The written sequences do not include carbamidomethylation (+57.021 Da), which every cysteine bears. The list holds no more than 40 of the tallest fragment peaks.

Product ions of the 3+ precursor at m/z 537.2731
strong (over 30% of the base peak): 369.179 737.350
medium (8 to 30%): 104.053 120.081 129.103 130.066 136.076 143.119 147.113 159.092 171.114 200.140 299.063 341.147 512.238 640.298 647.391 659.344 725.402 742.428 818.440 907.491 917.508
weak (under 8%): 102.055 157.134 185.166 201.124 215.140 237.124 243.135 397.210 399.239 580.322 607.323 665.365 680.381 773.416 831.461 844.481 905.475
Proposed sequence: VKIWTNMPQDSYK
Match probability: 0.99
Mods: none
Calculated monoisotopic mass: 1608.7970 Da
Precursor error: +0.3 ppm
Backbone bonds with an ion: 6 of 12
Order not fixed by the main ion series: V1-N6, S11-Y12
Peak assignments: 147.113 = y1; 397.210 = y3; 512.238 = y4; 640.298 = y5; 737.350 = y6; 369.179 = y6^2+; 742.428 = b6; 129.103 = y1-H2O; 725.402 = b6-NH3; 341.147 = int PQD; 104.053 = M immonium; 136.076 = Y immonium; 159.092 = W immonium

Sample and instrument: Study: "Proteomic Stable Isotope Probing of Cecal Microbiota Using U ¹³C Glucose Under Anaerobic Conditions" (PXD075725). Proteins extracted from anaerobic cultures, FASP trypsin digestion (30 kDa filters), desalted; 1 µg peptides on XSelect CSH C18 nanoLC, 90 min gradient, Orbitrap Fusion DDA, HCD MS2 at 30,000 resolution, 5 m/z isolation window. Experimental condition: organism: mouse cecal microbiota; treatment: 100% U-13C glucose labelling; medium: deoxygenated M9 medium with 0.3 g/L sodium thioglycolate; setting: anaerobic incubation. Digestion: trypsin. Setup: Orbitrap Fusion Lumos, HCD.